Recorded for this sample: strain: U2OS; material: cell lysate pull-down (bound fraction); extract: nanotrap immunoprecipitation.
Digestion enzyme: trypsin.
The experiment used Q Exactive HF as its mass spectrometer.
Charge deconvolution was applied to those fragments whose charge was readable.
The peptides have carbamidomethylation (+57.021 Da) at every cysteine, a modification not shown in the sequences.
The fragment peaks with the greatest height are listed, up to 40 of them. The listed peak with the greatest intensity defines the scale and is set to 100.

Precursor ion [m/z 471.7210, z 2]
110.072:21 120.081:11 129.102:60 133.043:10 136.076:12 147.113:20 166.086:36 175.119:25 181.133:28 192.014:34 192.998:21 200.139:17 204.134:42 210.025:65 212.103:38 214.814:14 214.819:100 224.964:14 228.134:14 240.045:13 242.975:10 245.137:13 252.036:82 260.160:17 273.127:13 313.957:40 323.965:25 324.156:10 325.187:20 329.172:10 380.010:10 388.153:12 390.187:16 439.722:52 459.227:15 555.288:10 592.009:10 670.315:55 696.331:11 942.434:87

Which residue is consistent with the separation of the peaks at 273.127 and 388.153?
The two peaks differ by 115.026; this matches aspartate (D), residue mass 115.027.

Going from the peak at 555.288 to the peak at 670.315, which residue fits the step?
The gap equals 115.027 and corresponds to aspartate (D), which has a residue mass of 115.027.

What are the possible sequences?
(+26.02)-VM(+15.99)DVHDGK [85%]

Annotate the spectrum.
110.072  H immonium
129.102  y1-H2O
147.113  y1
204.134  y2
273.127  b2
324.156  b3-CH4SO
388.153  b3
439.722  parent-CH4SO++
555.288  y5
670.315  y6
942.434  parent

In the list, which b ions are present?
b2 and b3.

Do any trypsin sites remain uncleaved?
There are none.